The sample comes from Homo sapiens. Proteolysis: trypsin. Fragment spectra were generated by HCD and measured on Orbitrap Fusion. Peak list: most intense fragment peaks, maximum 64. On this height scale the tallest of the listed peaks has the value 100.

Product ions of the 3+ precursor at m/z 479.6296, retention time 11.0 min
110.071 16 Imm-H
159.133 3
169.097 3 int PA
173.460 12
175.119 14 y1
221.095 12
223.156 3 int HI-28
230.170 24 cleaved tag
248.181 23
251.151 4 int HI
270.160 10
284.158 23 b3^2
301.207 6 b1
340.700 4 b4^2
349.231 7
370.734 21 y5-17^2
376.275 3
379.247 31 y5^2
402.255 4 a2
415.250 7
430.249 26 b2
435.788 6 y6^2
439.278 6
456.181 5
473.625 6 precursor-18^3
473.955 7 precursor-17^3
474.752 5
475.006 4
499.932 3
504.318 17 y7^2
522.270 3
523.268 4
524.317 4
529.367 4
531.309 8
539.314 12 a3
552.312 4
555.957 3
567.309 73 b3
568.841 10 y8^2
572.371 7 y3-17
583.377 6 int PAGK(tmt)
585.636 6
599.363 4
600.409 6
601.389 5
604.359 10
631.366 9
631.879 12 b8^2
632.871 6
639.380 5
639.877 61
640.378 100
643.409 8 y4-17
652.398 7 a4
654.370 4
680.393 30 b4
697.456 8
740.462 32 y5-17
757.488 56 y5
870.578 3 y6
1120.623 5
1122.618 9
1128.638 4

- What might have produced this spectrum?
  (tmt)-AEHIPAGK(tmt)R, probability 0.99

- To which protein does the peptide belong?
  PDZ and LIM domain protein 5 (PDLIM5, Q96HC4), residues 408 to 416.

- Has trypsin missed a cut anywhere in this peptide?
  1 skipped, after K8.

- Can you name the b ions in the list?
  b1, b2, b3, b4 and b8.